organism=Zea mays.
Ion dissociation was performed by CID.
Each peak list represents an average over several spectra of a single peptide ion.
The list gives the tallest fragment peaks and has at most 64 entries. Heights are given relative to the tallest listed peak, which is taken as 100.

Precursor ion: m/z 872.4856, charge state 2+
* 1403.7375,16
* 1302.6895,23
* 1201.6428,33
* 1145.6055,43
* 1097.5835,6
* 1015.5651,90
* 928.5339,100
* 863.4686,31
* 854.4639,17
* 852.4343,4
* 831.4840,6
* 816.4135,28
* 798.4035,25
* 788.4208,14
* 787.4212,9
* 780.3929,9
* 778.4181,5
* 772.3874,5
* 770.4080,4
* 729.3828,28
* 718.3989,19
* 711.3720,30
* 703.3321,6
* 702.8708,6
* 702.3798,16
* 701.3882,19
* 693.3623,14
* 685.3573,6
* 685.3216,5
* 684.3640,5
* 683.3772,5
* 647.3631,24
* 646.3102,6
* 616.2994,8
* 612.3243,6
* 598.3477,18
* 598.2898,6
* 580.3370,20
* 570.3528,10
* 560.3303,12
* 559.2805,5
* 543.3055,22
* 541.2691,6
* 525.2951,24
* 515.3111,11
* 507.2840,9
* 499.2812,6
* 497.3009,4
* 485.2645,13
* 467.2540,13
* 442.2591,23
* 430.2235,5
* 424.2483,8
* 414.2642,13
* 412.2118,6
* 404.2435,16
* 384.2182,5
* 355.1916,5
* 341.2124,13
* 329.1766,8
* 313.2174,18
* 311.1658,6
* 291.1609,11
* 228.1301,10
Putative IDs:
  GIGLTTWSPLASGVLSGK (near certain, 99%)
PTMs: none
Formula: C79H130N20O24
Backbone bonds with an ion: 13 of 17
Order not fixed by the main ion series: G1-I2, G13-V14, S16-K18
Ion assignments:
* 1403.7375,16 y14
* 1302.6895,23 y13
* 1201.6428,33 y12
* 1145.6055,43 unknown
* 1097.5835,6 b11
* 1015.5651,90 y11
* 928.5339,100 y10
* 863.4686,31 p-H2O++
* 854.4639,17 unknown
* 852.4343,4 unknown
* 831.4840,6 y9
* 816.4135,28 b8
* 798.4035,25 b8-H2O
* 788.4208,14 a8
* 787.4212,9 y16++
* 780.3929,9 unknown
* 778.4181,5 y16-H2O++
* 772.3874,5 unknown
* 770.4080,4 unknown
* 729.3828,28 b7
* 718.3989,19 y8
* 711.3720,30 b7-H2O
* 703.3321,6 unknown
* 702.8708,6 unknown
* 702.3798,16 a7 isotope
* 701.3882,19 a7
* 693.3623,14 y14-H2O++
* 685.3573,6 unknown
* 685.3216,5 unknown
* 684.3640,5 unknown
* 683.3772,5 unknown
* 647.3631,24 y7
* 646.3102,6 unknown
* 616.2994,8 unknown
* 612.3243,6 unknown
* 598.3477,18 unknown
* 598.2898,6 unknown
* 580.3370,20 unknown
* 570.3528,10 unknown
* 560.3303,12 y6
* 559.2805,5 unknown
* 543.3055,22 b6
* 541.2691,6 unknown
* 525.2951,24 b6-H2O
* 515.3111,11 a6
* 507.2840,9 unknown
* 499.2812,6 y11-H2O++
* 497.3009,4 unknown
* 485.2645,13 unknown
* 467.2540,13 unknown
* 442.2591,23 b5
* 430.2235,5 unknown
* 424.2483,8 b5-H2O
* 414.2642,13 a5
* 412.2118,6 unknown
* 404.2435,16 y4
* 384.2182,5 unknown
* 355.1916,5 unknown
* 341.2124,13 b4
* 329.1766,8 internal-LASG
* 313.2174,18 a4
* 311.1658,6 unknown
* 291.1609,11 y3
* 228.1301,10 b3